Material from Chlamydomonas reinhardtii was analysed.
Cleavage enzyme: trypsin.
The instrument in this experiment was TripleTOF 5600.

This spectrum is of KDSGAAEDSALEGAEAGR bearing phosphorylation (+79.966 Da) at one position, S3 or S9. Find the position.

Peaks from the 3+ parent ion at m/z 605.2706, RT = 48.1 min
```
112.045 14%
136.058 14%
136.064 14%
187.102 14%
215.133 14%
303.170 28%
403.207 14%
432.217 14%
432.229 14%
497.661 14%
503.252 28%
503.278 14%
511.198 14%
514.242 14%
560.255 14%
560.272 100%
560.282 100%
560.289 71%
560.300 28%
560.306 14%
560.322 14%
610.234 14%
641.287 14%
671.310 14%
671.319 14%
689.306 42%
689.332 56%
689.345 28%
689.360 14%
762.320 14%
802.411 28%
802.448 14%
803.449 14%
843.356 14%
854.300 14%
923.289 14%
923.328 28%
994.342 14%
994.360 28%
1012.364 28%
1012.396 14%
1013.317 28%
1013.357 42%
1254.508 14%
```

A modification at S3 accounts for b6 at 610.234 and b8 at 854.300, whereas one at S9 does not. The modification is located at S3, i.e. KDS[Phospho]GAAEDSALEGAEAGR.

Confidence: 98%
Ion assignments:
y4 432.217
y5 503.252
b11-H3PO4(2+) 514.242
y6 560.282
b6 610.234
b7-H3PO4 641.287
y7-H2O 671.310
y7 689.332
y8 802.411
b9-H3PO4 843.356
b8 854.300
b9-H2O 923.328
b10-H2O 994.360
b10 1012.364
b12 1254.508